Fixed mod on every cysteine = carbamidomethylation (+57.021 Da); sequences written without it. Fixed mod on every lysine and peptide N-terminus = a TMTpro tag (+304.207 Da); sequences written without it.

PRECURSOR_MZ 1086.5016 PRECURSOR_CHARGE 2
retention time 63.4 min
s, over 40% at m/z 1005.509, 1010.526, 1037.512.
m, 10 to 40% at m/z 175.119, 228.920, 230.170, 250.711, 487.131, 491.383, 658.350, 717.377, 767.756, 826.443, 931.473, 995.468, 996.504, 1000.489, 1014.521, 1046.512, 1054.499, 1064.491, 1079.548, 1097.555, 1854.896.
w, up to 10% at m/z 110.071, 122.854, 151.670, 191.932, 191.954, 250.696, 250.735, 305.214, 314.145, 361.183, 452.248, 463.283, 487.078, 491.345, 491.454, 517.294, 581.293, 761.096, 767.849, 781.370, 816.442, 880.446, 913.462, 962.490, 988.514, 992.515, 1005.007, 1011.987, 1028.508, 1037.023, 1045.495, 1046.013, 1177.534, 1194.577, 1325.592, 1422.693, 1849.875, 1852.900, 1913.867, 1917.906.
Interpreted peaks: 175.12 y1+, 361.18 y3+, 658.35 y6+, 826.44 y8+, 913.46 y9+, 1010.53 y10+, 1177.53 y11+, 452.25 b1+, 581.29 b2+, 781.37 b4+, 880.45 b5+, 995.47 b6+, 992.52 y10-H2O+, 1079.55 y11-H3PO4+, 1194.58 y12-H3PO4+, 1422.69 y14-H3PO4+, 517.29 b2-CH4SO+, 717.38 b4-CH4SO+, 816.44 b5-CH4SO+, 931.47 b6-CH4SO+, 1064.49 b7-H3PO4+, 1037.51 precursor-H3PO4++, 1054.50 precursor-CH4SO++, 305.21 whole tag
Candidate peptides:
1. M(ox)EAEVDS(ph)PSPAPSLGER: 0.98
Modifications: oxidation on M1 and phosphorylation on S7; Chemical formula: C81[13C]7H144N21[15N]2O36PS; Calculated mass: 2170.9778 Da; Error: +5.0 ppm; Intensity explained: 49%; Taxon: Mus musculus; Order not fixed by the main ion series: A3-E4, P10-A11, P12-L14, G15-E16

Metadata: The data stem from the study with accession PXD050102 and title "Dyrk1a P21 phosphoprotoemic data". The specimen is from Mus musculus. enzyme=trypsin. Instrument: Orbitrap Fusion, HCD.